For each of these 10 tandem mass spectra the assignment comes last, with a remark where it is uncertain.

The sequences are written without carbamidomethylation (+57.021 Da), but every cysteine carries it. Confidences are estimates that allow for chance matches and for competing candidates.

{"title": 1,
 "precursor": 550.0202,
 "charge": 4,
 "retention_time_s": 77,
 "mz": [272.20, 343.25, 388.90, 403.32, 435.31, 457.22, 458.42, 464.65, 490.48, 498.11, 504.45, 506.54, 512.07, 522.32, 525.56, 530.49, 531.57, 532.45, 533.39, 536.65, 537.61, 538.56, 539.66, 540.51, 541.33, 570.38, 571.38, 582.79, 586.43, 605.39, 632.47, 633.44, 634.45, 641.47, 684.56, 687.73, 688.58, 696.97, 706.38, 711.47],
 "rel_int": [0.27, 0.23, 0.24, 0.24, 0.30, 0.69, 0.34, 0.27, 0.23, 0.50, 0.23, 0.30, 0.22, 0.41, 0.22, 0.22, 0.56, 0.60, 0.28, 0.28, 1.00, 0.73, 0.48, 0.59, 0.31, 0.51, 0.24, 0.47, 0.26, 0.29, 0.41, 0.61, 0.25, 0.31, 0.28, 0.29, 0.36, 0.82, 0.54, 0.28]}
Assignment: DVHVPDIGSDEVEVTEVMVK
Assignment confidence: 0.90
Share of listed intensity explained: 21%; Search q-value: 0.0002; Neutral mass: 2196.052 Da
Fragment ions: b7(2+) at 388.90, y7(2+) at 403.32, b11(2+) at 582.79, y5 at 605.39, b12(2+) at 632.47, b13(2+) at 696.97, y6 at 706.38, y13(2+) at 711.47

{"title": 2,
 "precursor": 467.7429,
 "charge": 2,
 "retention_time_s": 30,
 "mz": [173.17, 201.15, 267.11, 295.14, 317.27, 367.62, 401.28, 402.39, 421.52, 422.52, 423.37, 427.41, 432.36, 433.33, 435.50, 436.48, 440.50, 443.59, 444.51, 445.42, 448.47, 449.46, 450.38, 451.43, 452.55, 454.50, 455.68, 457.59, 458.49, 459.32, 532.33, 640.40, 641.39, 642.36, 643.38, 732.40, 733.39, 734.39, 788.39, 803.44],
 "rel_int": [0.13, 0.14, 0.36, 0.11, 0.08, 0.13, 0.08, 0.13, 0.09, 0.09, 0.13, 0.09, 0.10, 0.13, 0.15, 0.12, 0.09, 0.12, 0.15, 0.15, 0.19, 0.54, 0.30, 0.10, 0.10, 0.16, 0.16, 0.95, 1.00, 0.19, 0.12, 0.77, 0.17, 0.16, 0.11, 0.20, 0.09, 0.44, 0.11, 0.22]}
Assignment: MYSVHGIK
Assignment confidence: 0.99
Share of listed intensity explained: 34%; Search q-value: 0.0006; Neutral mass: 933.471 Da
Fragment ions: a2 at 267.11, b2 at 295.14, y3 at 317.27, y7(2+) at 402.39, precursor-H2O(2+) at 458.49, y6 at 640.40, y6 iso1 at 641.39, b7 at 788.39, y7 at 803.44

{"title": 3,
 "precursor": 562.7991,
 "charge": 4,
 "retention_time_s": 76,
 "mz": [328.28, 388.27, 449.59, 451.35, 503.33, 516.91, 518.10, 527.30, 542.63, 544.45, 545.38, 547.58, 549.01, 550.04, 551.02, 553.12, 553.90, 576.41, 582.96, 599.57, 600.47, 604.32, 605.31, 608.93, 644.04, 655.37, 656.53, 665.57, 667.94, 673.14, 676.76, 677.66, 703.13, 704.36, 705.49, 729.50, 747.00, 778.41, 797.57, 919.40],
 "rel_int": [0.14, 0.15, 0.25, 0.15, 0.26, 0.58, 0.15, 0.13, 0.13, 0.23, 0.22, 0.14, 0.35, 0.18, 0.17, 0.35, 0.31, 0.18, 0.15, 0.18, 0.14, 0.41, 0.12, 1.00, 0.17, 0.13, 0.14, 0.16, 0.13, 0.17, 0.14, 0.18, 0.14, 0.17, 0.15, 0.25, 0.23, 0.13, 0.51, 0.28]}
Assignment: TVINQVTYLPISSEVTDVNR
Assignment confidence: 0.90
Share of listed intensity explained: 44%; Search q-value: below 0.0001; Neutral mass: 2247.167 Da
Fragment ions: y3 at 388.27, y4 at 503.33, b9(2+) at 516.91, y5 at 604.32, y5 iso1 at 605.31, y11(2+) at 608.93, b6 at 655.37, b12-H2O(2+) or y12-H2O(2+) at 656.53, y12(2+) or b12(2+) at 665.57, y13(2+) at 747.00, y14(2+) at 797.57, y8 or b8 at 919.40

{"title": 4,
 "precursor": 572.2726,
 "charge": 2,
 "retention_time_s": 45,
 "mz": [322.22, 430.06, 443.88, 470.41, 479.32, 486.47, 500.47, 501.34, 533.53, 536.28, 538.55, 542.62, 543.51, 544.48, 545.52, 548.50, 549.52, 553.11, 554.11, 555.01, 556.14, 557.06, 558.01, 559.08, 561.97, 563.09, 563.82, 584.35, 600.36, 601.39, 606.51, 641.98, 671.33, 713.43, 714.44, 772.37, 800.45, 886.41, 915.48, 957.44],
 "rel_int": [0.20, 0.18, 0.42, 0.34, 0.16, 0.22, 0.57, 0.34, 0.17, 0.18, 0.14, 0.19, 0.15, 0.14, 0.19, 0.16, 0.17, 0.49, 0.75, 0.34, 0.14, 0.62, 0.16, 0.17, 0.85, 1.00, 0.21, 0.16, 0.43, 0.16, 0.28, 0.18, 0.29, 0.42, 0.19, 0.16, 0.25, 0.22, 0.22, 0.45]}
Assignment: SVANTSFDFR
Assignment confidence: 0.99
Share of listed intensity explained: 25%; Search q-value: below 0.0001; Neutral mass: 1142.531 Da
Fragment ions: y2 at 322.22, y7(2+) at 443.88, y8(2+) at 479.32, precursor-H2O(2+) at 563.09, y4 at 584.35, y5 at 671.33, y6 at 772.37, y7 at 886.41, y8 at 957.44

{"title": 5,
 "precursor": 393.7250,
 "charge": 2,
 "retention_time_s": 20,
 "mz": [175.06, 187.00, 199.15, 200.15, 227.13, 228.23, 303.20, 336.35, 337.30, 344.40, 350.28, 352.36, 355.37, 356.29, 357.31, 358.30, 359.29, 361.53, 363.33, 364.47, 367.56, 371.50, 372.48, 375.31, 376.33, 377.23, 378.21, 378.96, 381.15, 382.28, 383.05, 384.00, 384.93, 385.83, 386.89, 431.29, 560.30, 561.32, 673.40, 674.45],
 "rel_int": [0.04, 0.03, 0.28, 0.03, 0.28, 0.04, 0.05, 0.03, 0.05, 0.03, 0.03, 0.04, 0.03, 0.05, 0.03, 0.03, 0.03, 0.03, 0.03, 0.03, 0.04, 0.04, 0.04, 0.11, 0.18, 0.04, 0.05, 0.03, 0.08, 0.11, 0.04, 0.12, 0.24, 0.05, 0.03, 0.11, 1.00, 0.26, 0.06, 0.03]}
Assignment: LLEQGAR
Assignment confidence: 0.90
Next best: LLQAGER - 0.10
The evidence is split between these peptides.
Share of listed intensity explained: 62%; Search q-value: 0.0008; Neutral mass: 785.435 Da
Fragment ions for the leading candidate: y1 at 175.06, a2 at 199.15, b2 at 227.13, y3 at 303.20, b3 at 356.29, precursor-H2O(2+) at 384.93, y4 at 431.29, y5 at 560.30, y5 iso1 at 561.32, y6 at 673.40, y6 iso1 at 674.45

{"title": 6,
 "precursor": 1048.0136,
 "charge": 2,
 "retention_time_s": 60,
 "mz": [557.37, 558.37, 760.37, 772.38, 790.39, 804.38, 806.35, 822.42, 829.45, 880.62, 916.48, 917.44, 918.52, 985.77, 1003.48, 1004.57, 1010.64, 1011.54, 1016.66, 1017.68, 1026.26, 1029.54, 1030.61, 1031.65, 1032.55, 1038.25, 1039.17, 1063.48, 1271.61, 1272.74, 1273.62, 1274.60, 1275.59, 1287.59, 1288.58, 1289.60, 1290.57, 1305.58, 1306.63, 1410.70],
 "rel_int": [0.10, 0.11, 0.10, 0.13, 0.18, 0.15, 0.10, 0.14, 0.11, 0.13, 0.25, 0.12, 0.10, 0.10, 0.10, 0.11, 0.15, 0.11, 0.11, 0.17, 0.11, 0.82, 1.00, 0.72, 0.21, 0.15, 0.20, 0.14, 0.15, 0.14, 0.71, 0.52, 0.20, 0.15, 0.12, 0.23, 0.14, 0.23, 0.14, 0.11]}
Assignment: MFAYATHPIFSGNAANNLR
Assignment confidence: 0.90
Share of listed intensity explained: 36%; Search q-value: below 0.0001; Neutral mass: 2094.013 Da
Fragment ions: y7 at 772.38, b15(2+) at 790.39, b7-H2O at 804.38, b7 at 822.42, y8 at 829.45, y9 at 916.48, y9 iso1 at 917.44, precursor-H2O(2+) at 1039.17, y10 at 1063.48, y12 at 1273.62, y12 iso1 at 1274.60, b12-H2O at 1305.58, b12-H2O iso1 at 1306.63, y13 at 1410.70

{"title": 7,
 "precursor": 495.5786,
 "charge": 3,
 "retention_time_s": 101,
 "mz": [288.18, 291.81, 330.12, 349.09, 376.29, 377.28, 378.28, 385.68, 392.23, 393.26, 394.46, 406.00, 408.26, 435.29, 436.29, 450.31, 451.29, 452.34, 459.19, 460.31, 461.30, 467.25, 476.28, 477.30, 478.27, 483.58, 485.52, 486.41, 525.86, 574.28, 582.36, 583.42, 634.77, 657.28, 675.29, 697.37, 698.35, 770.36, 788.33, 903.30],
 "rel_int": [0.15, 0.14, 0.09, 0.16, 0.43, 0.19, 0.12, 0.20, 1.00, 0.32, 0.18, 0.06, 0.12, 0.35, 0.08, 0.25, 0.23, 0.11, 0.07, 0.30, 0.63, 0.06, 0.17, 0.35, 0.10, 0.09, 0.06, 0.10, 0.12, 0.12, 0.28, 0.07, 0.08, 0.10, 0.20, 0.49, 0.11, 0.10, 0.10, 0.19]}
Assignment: DTVEETLDFFLR
Assignment confidence: 0.99
Share of listed intensity explained: 36%; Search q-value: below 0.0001; Neutral mass: 1483.714 Da
Fragment ions: y2 at 288.18, y4(2+) at 291.81, b7-H2O(2+) at 385.68, y6(2+) at 406.00, y3 at 435.29, y3 iso1 at 436.29, b9(2+) at 525.86, b5 at 574.28, y4 at 582.36, y4 iso1 at 583.42, y10(2+) at 634.77, b6-H2O at 657.28, b6 at 675.29, y5 at 697.37, y5 iso1 at 698.35, b7-H2O at 770.36, b7 at 788.33, b8 at 903.30

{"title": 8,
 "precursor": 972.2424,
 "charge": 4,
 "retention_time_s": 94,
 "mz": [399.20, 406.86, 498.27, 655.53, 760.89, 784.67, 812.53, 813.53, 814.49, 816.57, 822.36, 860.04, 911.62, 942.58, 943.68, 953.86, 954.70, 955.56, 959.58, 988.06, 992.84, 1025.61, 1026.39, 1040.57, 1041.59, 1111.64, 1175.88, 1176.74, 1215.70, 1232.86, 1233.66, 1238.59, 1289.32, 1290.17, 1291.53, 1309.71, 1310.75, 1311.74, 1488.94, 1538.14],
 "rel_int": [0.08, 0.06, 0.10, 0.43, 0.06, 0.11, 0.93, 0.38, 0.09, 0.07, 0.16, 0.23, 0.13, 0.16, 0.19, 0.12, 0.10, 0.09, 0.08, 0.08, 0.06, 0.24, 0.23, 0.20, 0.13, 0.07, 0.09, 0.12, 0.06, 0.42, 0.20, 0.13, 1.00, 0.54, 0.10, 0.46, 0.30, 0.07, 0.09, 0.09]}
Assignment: FAGDLFHTRPLEEEADSSNYALIPTAEVPLTNLVR
Assignment confidence: 0.75
Next best: FAGDLFHTRPLDEEAESSNYALIPTAEVPLTNLVR - 0.15
The evidence is split between these peptides.
Neutral mass: 3884.940 Da
Fragment ions for the leading candidate: y7(2+) at 406.86, y12(2+) at 655.53, b20(3+) at 760.89, b21(3+) at 784.67, y7 at 812.53, y7 iso1 at 813.53, b22(3+) or b14(2+) at 822.36, b23(3+) at 860.04, y8 at 911.62, y17(2+) at 942.58, b28(3+) at 1025.61, y9 at 1040.57, y9 iso1 at 1041.59, y10 at 1111.64, b21(2+) at 1175.88, b22(2+) at 1232.86, b11-NH3 at 1238.59, b23(2+) at 1289.32, y12 at 1309.71, y12 iso1 at 1310.75, b28(2+) at 1538.14

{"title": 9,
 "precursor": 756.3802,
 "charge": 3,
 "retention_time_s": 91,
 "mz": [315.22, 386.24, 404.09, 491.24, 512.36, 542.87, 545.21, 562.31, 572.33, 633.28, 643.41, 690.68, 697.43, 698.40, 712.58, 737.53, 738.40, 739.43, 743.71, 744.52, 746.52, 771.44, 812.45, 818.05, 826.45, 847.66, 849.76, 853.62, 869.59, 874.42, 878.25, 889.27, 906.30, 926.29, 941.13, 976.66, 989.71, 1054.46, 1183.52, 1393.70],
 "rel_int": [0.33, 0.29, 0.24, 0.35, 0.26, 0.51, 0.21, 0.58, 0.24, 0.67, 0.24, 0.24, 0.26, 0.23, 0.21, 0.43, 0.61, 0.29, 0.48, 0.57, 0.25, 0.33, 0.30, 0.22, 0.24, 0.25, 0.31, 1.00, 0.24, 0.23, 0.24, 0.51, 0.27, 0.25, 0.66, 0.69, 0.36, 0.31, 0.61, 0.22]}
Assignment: LGDLIGEQDIEPLLQAANSDR
Assignment confidence: 0.90
Share of listed intensity explained: 51%; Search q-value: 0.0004; Neutral mass: 2266.119 Da
Fragment ions: y4 at 491.24, b5 at 512.36, y10(2+) at 542.87, y5-NH3 at 545.21, y5 at 562.31, y6 at 633.28, b13(2+) at 697.43, y13-H2O(2+) at 712.58, b15(2+) at 818.05, b8 at 826.45, y15(2+) at 849.76, b16(2+) at 853.62, y16-H2O(2+) at 869.59, y8 at 874.42, y16(2+) at 878.25, b17(2+) at 889.27, b19(2+) at 989.71, b10 at 1054.46, b11 at 1183.52, b13 at 1393.70

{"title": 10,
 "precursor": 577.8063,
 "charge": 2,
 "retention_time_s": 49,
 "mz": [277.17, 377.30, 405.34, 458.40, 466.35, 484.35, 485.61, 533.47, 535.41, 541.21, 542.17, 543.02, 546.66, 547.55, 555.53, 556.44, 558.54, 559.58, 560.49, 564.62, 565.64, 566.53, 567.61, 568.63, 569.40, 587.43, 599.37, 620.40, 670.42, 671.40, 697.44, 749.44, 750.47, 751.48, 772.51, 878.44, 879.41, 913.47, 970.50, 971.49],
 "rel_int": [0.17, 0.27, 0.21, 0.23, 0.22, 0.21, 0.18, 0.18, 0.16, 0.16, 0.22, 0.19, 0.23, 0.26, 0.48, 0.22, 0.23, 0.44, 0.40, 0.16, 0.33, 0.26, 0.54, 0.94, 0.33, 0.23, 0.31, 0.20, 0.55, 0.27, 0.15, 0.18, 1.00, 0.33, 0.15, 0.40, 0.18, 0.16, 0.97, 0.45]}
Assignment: ALGYYEPTIK
Assignment confidence: 0.99
Share of listed intensity explained: 40%; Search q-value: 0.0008; Neutral mass: 1153.598 Da
Fragment ions: a4 at 377.30, b4 at 405.34, y4 at 458.40, y9-H2O(2+) at 533.47, precursor-H2O(2+) at 568.63, y5 at 587.43, b6 at 697.44, y6 at 750.47, y6 iso1 at 751.48, y7 at 913.47, y8 at 970.50, y8 iso1 at 971.49

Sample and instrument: The digesting enzyme was trypsin. Mass spectrometer: LTQ Orbitrap Velos. The fragment scans are low resolution (about ±0.5 m/z).